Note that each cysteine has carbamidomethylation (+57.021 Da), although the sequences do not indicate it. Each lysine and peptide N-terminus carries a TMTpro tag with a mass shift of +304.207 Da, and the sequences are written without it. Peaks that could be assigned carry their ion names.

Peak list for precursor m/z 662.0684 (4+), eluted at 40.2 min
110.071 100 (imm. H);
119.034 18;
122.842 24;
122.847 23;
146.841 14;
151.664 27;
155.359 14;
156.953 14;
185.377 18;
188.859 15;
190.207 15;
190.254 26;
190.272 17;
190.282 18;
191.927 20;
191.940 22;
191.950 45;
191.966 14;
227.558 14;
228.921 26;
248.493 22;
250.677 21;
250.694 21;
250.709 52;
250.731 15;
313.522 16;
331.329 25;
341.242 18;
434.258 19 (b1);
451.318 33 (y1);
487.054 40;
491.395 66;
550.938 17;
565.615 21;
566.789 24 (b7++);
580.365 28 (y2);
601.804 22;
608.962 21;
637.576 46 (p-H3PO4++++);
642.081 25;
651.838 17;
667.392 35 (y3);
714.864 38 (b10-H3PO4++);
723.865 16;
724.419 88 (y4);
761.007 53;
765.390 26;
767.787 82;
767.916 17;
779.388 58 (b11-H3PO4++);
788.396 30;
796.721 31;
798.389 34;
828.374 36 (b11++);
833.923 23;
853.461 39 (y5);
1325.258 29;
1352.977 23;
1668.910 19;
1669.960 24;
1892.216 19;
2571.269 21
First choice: ECLGRPDS(+79.97)LNEHEGSEK, secure
Chemical formula: C94[13C]14H176N27[15N]4O41PS
Calculated mass: 2644.2449 Da
Mass error: -0.2 ppm
Share of listed intensity explained: 30%
Precursor neutral mass: 2644.244 Da
Residues whose order the peaks leave open: C2-D7, S8-E11

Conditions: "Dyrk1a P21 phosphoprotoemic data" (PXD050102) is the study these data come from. Organism of origin: Mus musculus. Sample conditions: material: whole brain; time: postnatal day 21; extract: phosphopeptide immunoaffinity enrichment. Proteins were subjected to digestion with trypsin. Instrument and fragmentation method: Orbitrap Fusion, HCD.